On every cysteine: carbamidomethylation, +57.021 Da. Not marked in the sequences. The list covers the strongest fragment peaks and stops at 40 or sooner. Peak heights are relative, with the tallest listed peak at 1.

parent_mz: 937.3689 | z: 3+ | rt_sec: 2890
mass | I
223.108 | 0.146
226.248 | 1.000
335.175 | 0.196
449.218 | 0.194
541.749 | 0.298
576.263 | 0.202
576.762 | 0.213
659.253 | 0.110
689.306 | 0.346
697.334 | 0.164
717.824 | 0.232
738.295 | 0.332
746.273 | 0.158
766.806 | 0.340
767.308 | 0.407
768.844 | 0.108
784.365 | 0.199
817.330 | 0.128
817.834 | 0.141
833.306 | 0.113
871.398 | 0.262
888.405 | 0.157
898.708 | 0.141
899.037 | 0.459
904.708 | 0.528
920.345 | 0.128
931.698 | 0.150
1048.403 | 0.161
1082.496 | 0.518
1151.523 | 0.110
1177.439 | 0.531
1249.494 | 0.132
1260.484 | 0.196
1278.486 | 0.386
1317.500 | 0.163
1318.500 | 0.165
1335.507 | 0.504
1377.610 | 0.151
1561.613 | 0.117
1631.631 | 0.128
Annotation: a2 (223.11); y3 (335.18); y4 (449.22); y10^2+ (541.75); y11-H3PO4^2+ (576.26); y11-H3PO4^2+ isotope (576.76); b12-H2O^2+ (659.25); y13-H3PO4^2+ (689.31); y6 (697.33); y14-H3PO4^2+ (717.82); y13^2+ (738.30); b6 (746.27); y14^2+ (766.81); y14^2+ isotope (767.31); y7 (784.37); y15^2+ (817.33); y15^2+ isotope (817.83); b7 (833.31); y8 (871.40); precursor-H3PO4^3+ (904.71); b8 (920.35); precursor-NH3^3+ (931.70); b9 (1048.40); y10 (1082.50); y11-H3PO4 (1151.52); b10 (1177.44); y11 (1249.49); b11-H2O (1260.48); b11 (1278.49); b12-H2O (1317.50); b12-H2O isotope (1318.50); b12 (1335.51); y13-H3PO4 (1377.61); b14 (1561.61)
Call: SYNDHESSQETGPES(+79.97)PNSSTFNGMK [almost certain]
Calculated monoisotopic mass: 2809.0811 Da
Precursor mass error: +1.4 ppm
Explained intensity: 80%
Backbone bonds with an ion: 14 of 24
Precursor neutral mass: 2809.085 Da

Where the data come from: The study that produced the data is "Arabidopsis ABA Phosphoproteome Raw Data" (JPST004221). Origin (species): Arabidopsis thaliana. Sample conditions: strain: Col-0; genotype: wild type; material: root; treatment: abscisic acid (ABA); dose: 50 µM; time: 0 min; extract: phosphopeptide enrichment (HAMMOC). Peptides were produced with trypsin as the protease. Spectra from Q Exactive, fragmentation method HCD.